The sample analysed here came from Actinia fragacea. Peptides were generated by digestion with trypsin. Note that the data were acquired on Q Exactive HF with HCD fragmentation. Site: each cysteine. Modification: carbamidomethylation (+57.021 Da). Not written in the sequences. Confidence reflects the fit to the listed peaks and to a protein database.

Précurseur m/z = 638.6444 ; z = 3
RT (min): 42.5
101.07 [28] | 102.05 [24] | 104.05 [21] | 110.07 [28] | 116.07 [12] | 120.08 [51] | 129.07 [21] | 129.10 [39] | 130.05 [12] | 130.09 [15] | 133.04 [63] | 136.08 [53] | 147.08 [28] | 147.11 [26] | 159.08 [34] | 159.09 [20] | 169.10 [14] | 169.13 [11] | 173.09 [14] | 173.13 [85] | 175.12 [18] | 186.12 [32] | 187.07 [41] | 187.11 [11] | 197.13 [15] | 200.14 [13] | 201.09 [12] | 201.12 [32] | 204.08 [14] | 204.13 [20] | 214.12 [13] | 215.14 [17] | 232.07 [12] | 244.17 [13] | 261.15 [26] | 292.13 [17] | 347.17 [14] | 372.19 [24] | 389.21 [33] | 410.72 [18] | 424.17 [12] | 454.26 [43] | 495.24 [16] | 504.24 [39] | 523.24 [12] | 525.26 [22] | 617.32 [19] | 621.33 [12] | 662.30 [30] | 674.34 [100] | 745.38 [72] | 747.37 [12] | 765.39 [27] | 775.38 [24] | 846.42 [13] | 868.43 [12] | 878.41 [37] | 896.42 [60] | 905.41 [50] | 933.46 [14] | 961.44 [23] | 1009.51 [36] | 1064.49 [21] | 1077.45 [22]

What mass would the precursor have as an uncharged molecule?
Using (m/z − 1.00728) × 3, the mass is 1912.911 Da.

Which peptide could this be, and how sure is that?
{"GAELIHGSMICAGLDQGGK": "almost certain, 99%"}

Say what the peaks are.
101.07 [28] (a2) | 102.05 [24] (immonium E) | 104.05 [21] (immonium M) | 110.07 [28] (immonium H) | 116.07 [12] (unknown) | 120.08 [51] (unknown) | 129.07 [21] (b2) | 129.10 [39] (y1-H2O) | 130.05 [12] (unknown) | 130.09 [15] (y1-NH3) | 133.04 [63] (immonium C(cam)) | 136.08 [53] (unknown) | 147.08 [28] (unknown) | 147.11 [26] (y1) | 159.08 [34] (unknown) | 159.09 [20] (unknown) | 169.10 [14] (unknown) | 169.13 [11] (unknown) | 173.09 [14] (internal AE-CO) | 173.13 [85] (unknown) | 175.12 [18] (unknown) | 186.12 [32] (y2-H2O) | 187.07 [41] (unknown) | 187.11 [11] (y2-NH3) | 197.13 [15] (unknown) | 200.14 [13] (unknown) | 201.09 [12] (internal AE) | 201.12 [32] (unknown) | 204.08 [14] (internal CA-CO) | 204.13 [20] (y2) | 214.12 [13] (unknown) | 215.14 [17] (unknown) | 232.07 [12] (internal CA) | 244.17 [13] (unknown) | 261.15 [26] (y3) | 292.13 [17] (unknown) | 347.17 [14] (unknown) | 372.19 [24] (y4-NH3) | 389.21 [33] (y4) | 410.72 [18] (unknown) | 424.17 [12] (unknown) | 454.26 [43] (unknown) | 495.24 [16] (unknown) | 504.24 [39] (y5) | 523.24 [12] (unknown) | 525.26 [22] (unknown) | 617.32 [19] (y6) | 621.33 [12] (unknown) | 662.30 [30] (unknown) | 674.34 [100] (y7) | 745.38 [72] (y8) | 747.37 [12] (b8-H2O) | 765.39 [27] (b8) | 775.38 [24] (unknown) | 846.42 [13] (unknown) | 868.43 [12] (a9) | 878.41 [37] (b9-H2O) | 896.42 [60] (b9) | 905.41 [50] (y9) | 933.46 [14] (unknown) | 961.44 [23] (unknown) | 1009.51 [36] (b10) | 1064.49 [21] (unknown) | 1077.45 [22] (unknown)